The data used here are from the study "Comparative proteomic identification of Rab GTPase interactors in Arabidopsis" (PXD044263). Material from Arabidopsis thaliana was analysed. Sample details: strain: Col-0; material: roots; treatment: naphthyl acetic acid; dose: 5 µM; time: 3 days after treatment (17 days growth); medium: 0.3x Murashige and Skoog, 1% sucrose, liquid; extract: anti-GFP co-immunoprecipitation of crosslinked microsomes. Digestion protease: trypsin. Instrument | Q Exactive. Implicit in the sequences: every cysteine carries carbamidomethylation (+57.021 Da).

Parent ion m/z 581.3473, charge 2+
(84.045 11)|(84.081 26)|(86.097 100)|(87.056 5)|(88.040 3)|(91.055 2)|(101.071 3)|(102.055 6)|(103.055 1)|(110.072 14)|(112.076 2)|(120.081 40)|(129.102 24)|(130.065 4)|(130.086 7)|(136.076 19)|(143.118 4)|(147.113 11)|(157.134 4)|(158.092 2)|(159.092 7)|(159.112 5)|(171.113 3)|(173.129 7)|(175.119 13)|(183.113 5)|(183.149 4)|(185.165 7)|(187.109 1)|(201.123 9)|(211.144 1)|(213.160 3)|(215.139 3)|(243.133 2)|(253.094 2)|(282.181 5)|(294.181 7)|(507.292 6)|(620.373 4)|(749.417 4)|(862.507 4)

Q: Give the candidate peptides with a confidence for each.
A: ISVLELGGVFK (confident, 99%)

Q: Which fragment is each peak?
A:
86.097 → imm. L/I
120.081 → imm. F
84.081 → imm. K-NH3
129.102 → y1-H2O
147.113 → y1
84.045 → imm. E-H2O
201.123 → b2
130.086 → y1-NH3
173.129 → a2
294.181 → y2
185.165 → VL-CO internal
507.292 → y5
102.055 → imm. E
159.112 → SV-CO internal
282.181 → b3-H2O
183.113 → b2-H2O
749.417 → y7
862.507 → y8
620.373 → y6
143.118 → LG-CO internal
213.160 → VL internal
171.113 → LG internal
215.139 → LE-CO internal
243.133 → LE internal
187.109 → SV internal